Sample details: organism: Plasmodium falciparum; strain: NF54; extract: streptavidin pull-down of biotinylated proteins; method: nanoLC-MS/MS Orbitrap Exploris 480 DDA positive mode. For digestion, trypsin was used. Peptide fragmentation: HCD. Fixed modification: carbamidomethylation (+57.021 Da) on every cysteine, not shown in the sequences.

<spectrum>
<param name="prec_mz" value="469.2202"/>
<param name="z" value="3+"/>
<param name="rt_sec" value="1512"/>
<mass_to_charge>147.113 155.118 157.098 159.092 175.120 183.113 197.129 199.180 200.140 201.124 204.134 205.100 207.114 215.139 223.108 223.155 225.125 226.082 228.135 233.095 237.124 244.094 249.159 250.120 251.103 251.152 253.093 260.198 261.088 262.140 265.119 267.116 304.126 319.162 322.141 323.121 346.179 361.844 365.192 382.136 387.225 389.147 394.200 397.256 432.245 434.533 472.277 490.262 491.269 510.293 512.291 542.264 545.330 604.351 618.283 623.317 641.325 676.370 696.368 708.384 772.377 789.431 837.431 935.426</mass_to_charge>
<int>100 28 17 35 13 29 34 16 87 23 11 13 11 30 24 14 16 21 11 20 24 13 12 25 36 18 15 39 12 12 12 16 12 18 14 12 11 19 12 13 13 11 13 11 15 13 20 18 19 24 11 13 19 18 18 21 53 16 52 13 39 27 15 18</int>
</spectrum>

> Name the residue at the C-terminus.
Lysine (K)

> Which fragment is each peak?
y1+ = 147.113, a2+ = 200.140, b2+ = 228.135, y2+ = 260.198, internal EDH = 382.136, y3+ = 397.256, y4+ = 512.291, y5-H2O+ = 623.317, y5+ = 641.325, y6+ = 772.377, y7+ = 935.426

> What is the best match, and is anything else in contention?
NIENYMEDHIK (99%)

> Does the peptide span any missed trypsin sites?
The peptide contains none.

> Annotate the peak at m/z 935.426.
m/z 935.426 is labelled y7+, which refers to the last 7 residues (YMEDHIK), charge 1+.